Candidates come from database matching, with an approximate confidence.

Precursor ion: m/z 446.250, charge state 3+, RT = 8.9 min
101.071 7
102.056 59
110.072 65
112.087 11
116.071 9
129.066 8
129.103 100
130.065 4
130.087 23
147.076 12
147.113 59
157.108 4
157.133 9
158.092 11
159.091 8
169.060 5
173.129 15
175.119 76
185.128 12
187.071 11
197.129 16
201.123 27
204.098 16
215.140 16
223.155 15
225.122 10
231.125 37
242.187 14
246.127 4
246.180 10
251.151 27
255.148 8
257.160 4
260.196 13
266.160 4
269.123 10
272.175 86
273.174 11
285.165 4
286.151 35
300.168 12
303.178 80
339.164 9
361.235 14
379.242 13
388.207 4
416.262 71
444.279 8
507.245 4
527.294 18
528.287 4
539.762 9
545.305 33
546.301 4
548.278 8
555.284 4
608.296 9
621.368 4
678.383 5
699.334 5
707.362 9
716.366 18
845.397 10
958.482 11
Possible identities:
#1 LKHLEGNELQR [0.99]
Modifications: none
Theoretical neutral mass: 1335.7259 Da
Explained intensity: 53%
Protein match: Alpha-(1,6)-fucosyltransferase (Fut8, Q9WTS2)
What each peak is: y2 303.178, y1 175.119, y3 416.262, imm H 110.072, imm E 102.056, y2-NH3 286.151, y4 545.305, HL internal 251.151, y4-H2O 527.294, y6 716.366, HL-CO internal 223.155, b3-H2O 361.235, b2 242.187, b3 379.242, imm R-NH3 112.087, EG internal 187.071, y8 958.482, y1-NH3 158.092, y7 845.397, y9-NH3²⁺ 539.762, y9²⁺ 548.278, imm Q 101.071, EG-H2O internal 169.060, y6-NH3 699.334, b6 678.383, y1-H2O 157.108, y4-NH3 528.287, b7-NH3²⁺ 388.207, y2-H2O 285.165, KH internal 266.160, b5 621.368

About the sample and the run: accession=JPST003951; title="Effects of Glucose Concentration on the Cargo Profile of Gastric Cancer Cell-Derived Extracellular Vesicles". The sample was taken from Mus musculus. EVs isolated from conditioned media of GAN-KP cells; proteins analysed by LC-MS/MS on a Q Exactive and searched against SwissProt Mus musculus. The sample: strain: GAN-KP gastric cancer cells; material: extracellular vesicles from conditioned medium. Protein cleavage by trypsin. MS instrument: Q Exactive.